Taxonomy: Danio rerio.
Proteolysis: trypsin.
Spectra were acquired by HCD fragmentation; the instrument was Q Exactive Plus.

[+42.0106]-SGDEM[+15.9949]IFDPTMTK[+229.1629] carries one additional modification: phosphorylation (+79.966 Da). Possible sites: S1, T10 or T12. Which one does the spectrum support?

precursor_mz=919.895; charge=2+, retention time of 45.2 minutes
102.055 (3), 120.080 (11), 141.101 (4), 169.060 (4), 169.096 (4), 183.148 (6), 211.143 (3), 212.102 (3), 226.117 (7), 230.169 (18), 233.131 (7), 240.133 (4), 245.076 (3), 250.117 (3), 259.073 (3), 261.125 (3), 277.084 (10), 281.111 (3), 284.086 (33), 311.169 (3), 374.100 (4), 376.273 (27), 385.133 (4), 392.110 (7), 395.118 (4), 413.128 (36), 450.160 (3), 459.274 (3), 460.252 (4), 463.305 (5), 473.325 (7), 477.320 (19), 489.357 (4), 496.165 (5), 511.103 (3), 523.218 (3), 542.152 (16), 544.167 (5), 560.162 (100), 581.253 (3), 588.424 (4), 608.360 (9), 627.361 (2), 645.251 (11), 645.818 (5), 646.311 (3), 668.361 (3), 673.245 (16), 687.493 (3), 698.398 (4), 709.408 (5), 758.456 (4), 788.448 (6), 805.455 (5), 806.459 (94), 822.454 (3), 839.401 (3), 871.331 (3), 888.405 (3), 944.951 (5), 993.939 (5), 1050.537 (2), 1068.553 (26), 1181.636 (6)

y5 at 806.459, y7 at 1068.553 and y8 at 1181.636 can be explained by S1 but not by T10. There is a fit between y2 at 477.320, y5 at 806.459 and y7 at 1068.553 and S1, and none between y2 at 477.320, y5 at 806.459 and y7 at 1068.553 and T12. S1 is the site: [+42.0106]-S[+79.9663]GDEM[+15.9949]IFDPTMTK[+229.1629].

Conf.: 99%
Peaks accounted for: {"b5-H3PO4": 560.162, "y5": 806.459, "b4-H3PO4": 413.128, "b3-H3PO4": 284.086, "y1": 376.273, "y7": 1068.553, "y2": 477.320, "tag ion": 230.169, "b6-H3PO4": 673.245, "F immonium": 120.080, "internal EM[+15.9949]": 277.084, "y3": 608.360, "internal M[+15.9949]I-CO": 233.131, "internal DEM[+15.9949]": 392.110, "y5-H2O": 788.448, "y8": 1181.636, "y4": 709.408, "b2-H3PO4": 169.060, "internal DEM[+15.9949]-H2O": 374.100, "internal EM[+15.9949]-H2O": 259.073, "E immonium": 102.055, "b4": 511.103, "internal DE": 245.076, "internal M[+15.9949]IFD": 523.218, "internal M[+15.9949]I": 261.125, "y7-H2O": 1050.537}